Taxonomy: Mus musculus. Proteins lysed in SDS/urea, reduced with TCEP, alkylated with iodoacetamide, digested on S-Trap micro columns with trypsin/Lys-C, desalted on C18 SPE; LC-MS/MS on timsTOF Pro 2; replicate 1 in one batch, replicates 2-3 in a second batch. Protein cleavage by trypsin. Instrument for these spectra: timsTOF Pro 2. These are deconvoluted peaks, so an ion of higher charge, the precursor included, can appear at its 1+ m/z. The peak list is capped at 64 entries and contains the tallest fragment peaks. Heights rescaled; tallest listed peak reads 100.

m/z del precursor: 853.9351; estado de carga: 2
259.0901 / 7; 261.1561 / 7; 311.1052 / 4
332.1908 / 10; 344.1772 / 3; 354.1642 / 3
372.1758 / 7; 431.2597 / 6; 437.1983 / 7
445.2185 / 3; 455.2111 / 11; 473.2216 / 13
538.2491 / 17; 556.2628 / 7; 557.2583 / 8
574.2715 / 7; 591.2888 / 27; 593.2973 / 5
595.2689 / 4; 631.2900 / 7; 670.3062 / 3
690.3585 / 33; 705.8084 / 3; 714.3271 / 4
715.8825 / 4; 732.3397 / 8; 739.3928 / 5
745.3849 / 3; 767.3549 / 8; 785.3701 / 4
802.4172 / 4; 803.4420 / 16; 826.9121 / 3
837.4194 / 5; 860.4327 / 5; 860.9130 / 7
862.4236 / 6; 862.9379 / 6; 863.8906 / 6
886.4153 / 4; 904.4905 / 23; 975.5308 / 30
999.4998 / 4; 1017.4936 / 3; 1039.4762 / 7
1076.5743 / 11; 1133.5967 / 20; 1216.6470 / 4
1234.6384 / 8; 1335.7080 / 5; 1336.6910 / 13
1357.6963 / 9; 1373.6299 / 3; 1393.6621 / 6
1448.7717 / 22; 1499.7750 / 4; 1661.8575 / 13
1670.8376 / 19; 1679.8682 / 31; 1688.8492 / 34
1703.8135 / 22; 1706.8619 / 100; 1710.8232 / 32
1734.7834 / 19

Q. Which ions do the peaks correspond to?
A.
1706.8619: parent
690.3585: y6
975.5308: y9
591.2888: y5
904.4905: y8
1448.7717: y14
1133.5967: y11
803.4420: y7
473.2216: b4
455.2111: b4-H2O
1076.5743: y10
332.1908: y3
1234.6384: y12
732.3397: b7
574.2715: b5
372.1758: b3
261.1561: y2
259.0901: b2
556.2628: b5-H2O
631.2900: b6
431.2597: y4
1335.7080: y13
785.3701: b8-H2O
886.4153: b9-H2O
1216.6470: y12-H2O
999.4998: b10-H2O
715.8825: y14-H2O^2+
714.3271: b7-H2O
1017.4936: b10
344.1772: a3
354.1642: b3-H2O

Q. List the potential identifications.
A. EELTTGTATIVC(cam)VANK (almost certain, 99%)

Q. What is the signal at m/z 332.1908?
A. m/z 332.1908 is y3: the last 3 residues (ANK), charge 1+.